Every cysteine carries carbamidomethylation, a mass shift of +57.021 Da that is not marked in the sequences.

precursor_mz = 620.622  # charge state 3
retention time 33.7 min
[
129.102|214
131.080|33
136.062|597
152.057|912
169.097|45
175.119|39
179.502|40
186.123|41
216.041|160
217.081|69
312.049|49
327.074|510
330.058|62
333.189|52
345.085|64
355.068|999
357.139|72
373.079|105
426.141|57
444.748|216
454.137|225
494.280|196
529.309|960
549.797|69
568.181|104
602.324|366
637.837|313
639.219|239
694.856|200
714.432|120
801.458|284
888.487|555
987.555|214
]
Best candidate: EY[Phospho]VNASEVSSGKPVSAR, probability 0.99
Modifications: phosphorylation on Y2
Calculated mass: 1858.8462 Da
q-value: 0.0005
Precursor neutral mass: 1858.844 Da
Residues the ladder does not order: E1-Y2, S6-E7, G11-K12, P13-V14, S15-A16
Marked peaks:
355.068  b2-H2O+
529.309  y5+
888.487  y9+
602.324  y12++
637.837  y13++
801.458  y8+
639.219  b5-H2O+
454.137  b3-H2O+
444.748  y9++
987.555  y10+
694.856  y14++
494.280  y10++
216.041  Y(ph) immonium
714.432  y7+
373.079  b2+
568.181  b4-H2O+
549.797  y11-H2O++
217.081  internal SE
345.085  a2+
333.189  y3+
186.123  internal GK
175.119  y1+

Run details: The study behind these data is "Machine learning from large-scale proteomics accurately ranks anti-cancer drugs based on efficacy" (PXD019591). The sample was sourced from Homo sapiens. The peptides result from digestion with trypsin. These spectra were measured on Q Exactive Plus.